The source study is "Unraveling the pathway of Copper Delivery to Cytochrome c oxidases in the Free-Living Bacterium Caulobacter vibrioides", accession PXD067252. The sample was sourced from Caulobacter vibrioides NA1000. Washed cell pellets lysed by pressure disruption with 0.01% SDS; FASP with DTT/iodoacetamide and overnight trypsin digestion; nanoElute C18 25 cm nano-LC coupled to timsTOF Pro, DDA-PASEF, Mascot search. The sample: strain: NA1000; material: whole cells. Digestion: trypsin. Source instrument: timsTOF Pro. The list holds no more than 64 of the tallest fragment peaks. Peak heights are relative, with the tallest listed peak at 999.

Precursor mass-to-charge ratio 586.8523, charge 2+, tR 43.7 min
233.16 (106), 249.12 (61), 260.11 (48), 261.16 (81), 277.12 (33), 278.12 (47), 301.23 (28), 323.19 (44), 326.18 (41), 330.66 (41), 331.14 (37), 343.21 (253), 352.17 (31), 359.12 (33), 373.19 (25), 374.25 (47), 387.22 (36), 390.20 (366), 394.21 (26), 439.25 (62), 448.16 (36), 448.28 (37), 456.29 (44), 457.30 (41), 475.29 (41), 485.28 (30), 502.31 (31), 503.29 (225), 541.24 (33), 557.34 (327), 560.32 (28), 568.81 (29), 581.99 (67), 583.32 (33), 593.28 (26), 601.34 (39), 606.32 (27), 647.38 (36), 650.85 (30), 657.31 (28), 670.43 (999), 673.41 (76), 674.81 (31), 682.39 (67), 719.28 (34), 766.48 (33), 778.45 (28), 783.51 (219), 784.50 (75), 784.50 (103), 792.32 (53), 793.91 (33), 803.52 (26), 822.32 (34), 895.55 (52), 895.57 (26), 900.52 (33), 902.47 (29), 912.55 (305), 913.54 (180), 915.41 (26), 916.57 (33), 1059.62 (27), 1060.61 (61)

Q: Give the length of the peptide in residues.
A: The peptide has 10 residues.

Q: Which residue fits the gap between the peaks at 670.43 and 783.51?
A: They sit 113.08 apart, and that matches leucine or isoleucine (L/I) (residue mass 113.08).

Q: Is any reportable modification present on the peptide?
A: The answer is no.

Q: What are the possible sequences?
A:
* LFEILTIPAR (99%)

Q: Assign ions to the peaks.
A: 233.16 a2; 261.16 b2; 326.18 y3-NH3; 343.21 y3; 390.20 b3; 456.29 y4; 475.29 a4; 485.28 b4-H2O; 503.29 b4; 557.34 y5; 670.43 y6; 766.48 y7-NH3; 783.51 y7; 912.55 y8; 1059.62 y9

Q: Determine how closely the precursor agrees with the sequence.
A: We calculate m/z 586.8555, so the error is -5.5 ppm.

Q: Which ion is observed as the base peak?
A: The signal at m/z 670.43 corresponds to y6, namely the last 6 residues (LTIPAR), charge 1+.

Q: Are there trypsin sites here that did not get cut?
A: Zero.

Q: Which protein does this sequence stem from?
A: HicA-related toxin-antitoxin protein (CCNA_03983, A0A0H3IXU9), residues 52 to 61.